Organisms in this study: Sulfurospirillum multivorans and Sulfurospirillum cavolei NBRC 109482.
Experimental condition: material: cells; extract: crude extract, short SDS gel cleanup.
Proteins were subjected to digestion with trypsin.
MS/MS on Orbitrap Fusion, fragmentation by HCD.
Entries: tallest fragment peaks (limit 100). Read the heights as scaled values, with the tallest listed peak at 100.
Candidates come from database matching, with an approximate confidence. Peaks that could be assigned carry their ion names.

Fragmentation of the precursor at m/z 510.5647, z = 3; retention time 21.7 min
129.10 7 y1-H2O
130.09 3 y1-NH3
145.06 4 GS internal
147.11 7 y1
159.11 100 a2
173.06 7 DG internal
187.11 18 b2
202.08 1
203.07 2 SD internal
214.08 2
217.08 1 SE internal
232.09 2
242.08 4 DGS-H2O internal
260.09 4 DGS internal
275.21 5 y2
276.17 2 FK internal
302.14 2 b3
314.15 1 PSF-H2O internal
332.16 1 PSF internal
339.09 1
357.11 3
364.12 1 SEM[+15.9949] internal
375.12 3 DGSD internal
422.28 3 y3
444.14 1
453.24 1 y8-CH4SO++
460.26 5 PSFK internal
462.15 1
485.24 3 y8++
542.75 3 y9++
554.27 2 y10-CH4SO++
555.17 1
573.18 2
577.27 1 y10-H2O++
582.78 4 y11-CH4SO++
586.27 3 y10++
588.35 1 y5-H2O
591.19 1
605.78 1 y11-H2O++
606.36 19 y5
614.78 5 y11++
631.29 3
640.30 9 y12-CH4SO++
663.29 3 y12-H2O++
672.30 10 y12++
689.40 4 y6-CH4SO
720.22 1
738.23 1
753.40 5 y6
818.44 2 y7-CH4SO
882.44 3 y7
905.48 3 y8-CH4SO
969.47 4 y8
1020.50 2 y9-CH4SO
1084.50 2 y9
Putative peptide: SVDGSDSEM[+15.9949]PSFKK - 99%
Mods: oxidation on M9; Calculated monoisotopic mass: 1528.6715 Da; Matched intensity: 93%; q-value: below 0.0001; Species: Sulfurospirillum multivorans; Precursor neutral mass: 1528.672 Da; Order not fixed by the main ion series: S1-V2, P10-S11